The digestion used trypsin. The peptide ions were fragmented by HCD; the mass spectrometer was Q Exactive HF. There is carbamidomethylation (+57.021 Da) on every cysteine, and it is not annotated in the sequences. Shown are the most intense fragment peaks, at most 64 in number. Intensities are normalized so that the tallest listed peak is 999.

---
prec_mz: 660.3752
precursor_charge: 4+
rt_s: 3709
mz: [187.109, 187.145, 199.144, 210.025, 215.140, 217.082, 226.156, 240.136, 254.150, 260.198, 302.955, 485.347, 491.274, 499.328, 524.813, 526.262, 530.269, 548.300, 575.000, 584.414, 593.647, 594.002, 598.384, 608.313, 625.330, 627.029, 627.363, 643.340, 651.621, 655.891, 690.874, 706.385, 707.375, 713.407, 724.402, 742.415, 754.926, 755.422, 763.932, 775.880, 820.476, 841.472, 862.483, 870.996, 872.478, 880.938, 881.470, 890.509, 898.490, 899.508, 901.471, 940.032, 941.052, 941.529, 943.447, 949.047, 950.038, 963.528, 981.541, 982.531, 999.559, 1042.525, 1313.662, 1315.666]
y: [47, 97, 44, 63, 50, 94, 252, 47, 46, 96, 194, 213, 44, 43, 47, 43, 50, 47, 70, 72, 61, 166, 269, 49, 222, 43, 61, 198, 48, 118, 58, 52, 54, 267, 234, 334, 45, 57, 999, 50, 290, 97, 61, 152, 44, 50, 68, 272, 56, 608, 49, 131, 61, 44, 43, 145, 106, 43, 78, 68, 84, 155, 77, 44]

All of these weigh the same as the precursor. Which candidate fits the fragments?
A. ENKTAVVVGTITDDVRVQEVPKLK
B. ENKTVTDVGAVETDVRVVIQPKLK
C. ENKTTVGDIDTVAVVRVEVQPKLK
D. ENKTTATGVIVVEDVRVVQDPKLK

Select A (ENKTAVVVGTITDDVRVQEVPKLK).

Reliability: very high
Peak labels: 187.15 = int. TI-CO, 199.14 = int. VV, 215.14 = int. TI, 217.08 = int. TD, 226.16 = int. PK, 260.20 = y2+, 485.35 = y4+, 491.27 = b10-H2O++, 526.26 = b5-H2O+, 548.30 = b11-NH3++, 584.41 = y5+, 598.38 = y10++, 625.33 = b6-H2O+, 643.34 = b6+, 655.89 = y11++, 713.41 = y12++, 724.40 = b7-H2O+, 742.42 = b7+, 754.93 = y13-H2O++, 755.42 = y13-NH3++, 763.93 = y13++, 820.48 = y14++, 841.47 = b8+, 862.48 = y15-NH3++, 871.00 = y15++, 881.47 = b9-NH3+, 890.51 = y16-H2O++, 898.49 = b9+, 899.51 = y16++, 940.03 = y17-H2O++, 949.05 = y17++, 963.53 = b18++, 981.54 = b10-H2O+, 982.53 = b10-NH3+, 999.56 = b10+